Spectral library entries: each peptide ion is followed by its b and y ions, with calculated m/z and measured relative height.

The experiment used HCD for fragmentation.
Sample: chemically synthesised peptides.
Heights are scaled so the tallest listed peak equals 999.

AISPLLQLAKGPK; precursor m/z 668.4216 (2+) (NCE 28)
147.113,23 y(1)
185.128,155 b(2)
244.166,21 y(2)
272.160,100 b(3)
301.187,69 y(3)
369.213,14 b(4)
427.777,15 y(8)++
429.282,23 y(4)
482.297,32 b(5)
484.319,24 y(9)++
500.319,43 y(5)
532.845,851 y(10)++
576.361,999 y(11)++
595.381,23 b(6)
613.403,55 y(6)
632.903,35 y(12)++
723.440,22 b(7)
741.462,114 y(7)
836.524,11 b(8)
854.546,105 y(8)
907.561,8 b(9)
967.630,40 y(9)
1064.683,198 y(10)
1092.678,6 b(11)
1151.715,133 y(11)

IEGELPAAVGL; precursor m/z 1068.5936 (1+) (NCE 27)
189.123,7 y(2)
243.134,41 b(2)
288.192,14 y(3)
300.155,69 b(3)
359.229,22 y(4)
429.198,195 b(4)
430.266,7 y(5)
527.319,999 y(6)
542.282,125 b(5)
639.335,32 b(6)
640.403,84 y(7)
710.372,100 b(7)
781.409,315 b(8)
826.467,20 y(9)
880.477,362 b(9)
937.499,57 b(10)
955.509,6 y(10)

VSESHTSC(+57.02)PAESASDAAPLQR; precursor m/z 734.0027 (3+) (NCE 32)
175.119,141 y(1)
187.108,266 b(2)
257.161,178 y(4)++
303.178,52 y(2)
444.679,41 b(8)++
493.206,56 b(9)++
513.314,999 y(4)
528.724,83 b(10)++
584.352,491 y(5)
593.246,65 b(11)++
655.389,635 y(6)
656.828,41 y(13)++
728.321,90 b(7)
770.416,398 y(7)
857.448,727 y(8)
928.485,187 y(9)
1007.450,34 y(19)++
1015.517,288 y(10)
1056.442,121 b(10)
1144.559,99 y(11)
1185.484,128 b(11)
1215.596,40 y(12)
1312.649,48 y(13)